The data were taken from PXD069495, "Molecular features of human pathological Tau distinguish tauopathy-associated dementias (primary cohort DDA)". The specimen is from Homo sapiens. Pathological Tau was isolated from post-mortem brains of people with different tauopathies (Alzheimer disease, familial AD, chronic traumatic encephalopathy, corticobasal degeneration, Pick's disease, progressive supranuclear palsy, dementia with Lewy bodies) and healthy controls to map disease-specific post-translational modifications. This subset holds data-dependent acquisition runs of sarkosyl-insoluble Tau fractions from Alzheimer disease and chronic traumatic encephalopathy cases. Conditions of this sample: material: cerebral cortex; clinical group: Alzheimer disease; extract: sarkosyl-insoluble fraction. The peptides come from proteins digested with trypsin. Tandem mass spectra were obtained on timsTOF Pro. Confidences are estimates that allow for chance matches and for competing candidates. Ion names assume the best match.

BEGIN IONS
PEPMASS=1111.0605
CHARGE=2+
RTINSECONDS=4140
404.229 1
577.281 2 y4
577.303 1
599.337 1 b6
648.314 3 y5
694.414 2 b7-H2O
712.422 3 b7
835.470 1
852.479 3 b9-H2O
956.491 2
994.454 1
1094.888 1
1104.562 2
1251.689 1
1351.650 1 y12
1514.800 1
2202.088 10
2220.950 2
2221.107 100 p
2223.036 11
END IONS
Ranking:
1. TPLLSSLSATSNNSTVAC[Propionamide]IDR - 90%
Modifications: propionamide on C18; Bond coverage: 5 of 20; Species: Homo sapiens; Precursor neutral mass: 2220.106 Da; Order not shown by the fragments: T1-S6, S8-A9, T10-V16, C18-R21